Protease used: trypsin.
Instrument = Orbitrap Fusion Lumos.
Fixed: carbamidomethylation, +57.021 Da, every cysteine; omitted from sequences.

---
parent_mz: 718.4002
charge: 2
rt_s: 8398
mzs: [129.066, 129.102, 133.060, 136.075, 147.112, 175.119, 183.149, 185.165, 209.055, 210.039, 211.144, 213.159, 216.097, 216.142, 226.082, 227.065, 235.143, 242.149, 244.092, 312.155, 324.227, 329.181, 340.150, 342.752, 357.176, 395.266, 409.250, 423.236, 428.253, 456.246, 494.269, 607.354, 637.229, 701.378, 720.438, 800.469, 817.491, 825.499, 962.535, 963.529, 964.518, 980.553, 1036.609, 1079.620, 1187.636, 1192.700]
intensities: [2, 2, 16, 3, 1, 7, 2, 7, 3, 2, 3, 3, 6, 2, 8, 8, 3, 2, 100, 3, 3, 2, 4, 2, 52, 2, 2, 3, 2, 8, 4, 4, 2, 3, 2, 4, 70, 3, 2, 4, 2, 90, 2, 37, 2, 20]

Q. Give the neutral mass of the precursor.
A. 1434.786 Da, which is the difference m/z − 1.00728 multiplied by 2.

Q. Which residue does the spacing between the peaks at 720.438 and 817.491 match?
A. gap=97.053; residue=proline (P); residue mass=97.053

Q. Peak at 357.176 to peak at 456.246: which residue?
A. Peak-to-peak difference 99.070; matches valine (V), residue mass 99.068.

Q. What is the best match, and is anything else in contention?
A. {"DQLVYPLLAFTR": "very strong"}

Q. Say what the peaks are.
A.
175.119 y1
423.236 y3
494.269 y4
607.354 y5
720.438 y6
817.491 y7
409.250 y7++
980.553 y8
1079.620 y9
1192.700 y10
244.092 b2
357.176 b3
456.246 b4
800.469 y7-NH3
962.535 y8-H2O
963.529 y8-NH3
226.082 b2-H2O
227.065 b2-NH3
340.150 b3-NH3
216.097 a2
329.181 a3
183.149 int. PL-CO
185.165 int. LV-CO
211.144 int. PL
213.159 int. LV
242.149 int. QL
324.227 int. PLL
395.266 int. PLLA
136.075 Imm-Y

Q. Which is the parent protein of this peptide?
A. F-box only protein 7 (FBXO7, Q9Y3I1), residues 310 to 321.